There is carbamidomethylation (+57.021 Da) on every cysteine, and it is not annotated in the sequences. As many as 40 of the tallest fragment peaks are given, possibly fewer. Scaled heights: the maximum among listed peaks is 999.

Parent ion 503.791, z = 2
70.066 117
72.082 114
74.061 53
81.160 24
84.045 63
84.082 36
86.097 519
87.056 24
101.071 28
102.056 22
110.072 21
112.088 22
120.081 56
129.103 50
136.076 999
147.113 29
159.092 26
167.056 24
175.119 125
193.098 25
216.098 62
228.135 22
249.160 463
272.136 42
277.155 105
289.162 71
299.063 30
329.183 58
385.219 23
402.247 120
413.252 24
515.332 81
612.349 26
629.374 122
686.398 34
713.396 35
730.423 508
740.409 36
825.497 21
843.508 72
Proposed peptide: YLTNLLNR, probability 99%
Elemental formula: C45H75N13O13
Monoisotopic mass: 1005.5607 Da
Matched intensity: 83%
Backbone bonds with an ion: 7 of 7
Measured neutral mass: 1005.567 Da
Order not fixed by the main ion series: none
Peak labels: 175.119 (y1), 289.162 (y2), 402.247 (y3), 515.332 (y4), 629.374 (y5), 730.423 (y6), 843.508 (y7), 277.155 (b2), 272.136 (y2-NH3), 385.219 (y3-NH3), 612.349 (y5-NH3), 713.396 (y6-NH3), 825.497 (y7-H2O), 413.252 (y7-H2O++), 249.160 (a2), 216.098 (int TN), 228.135 (int NL), 329.183 (int LTN), 74.061 (Imm-T), 86.097 (Imm-L/I), 87.056 (Imm-N), 112.088 (Imm-R-NH3), 136.076 (Imm-Y)

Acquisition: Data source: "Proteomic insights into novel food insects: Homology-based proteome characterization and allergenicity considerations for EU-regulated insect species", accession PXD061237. Conditions of this sample: material: dried whole insect powder. The proteins underwent trypsin digestion. The peptides were measured on Q Exactive HF.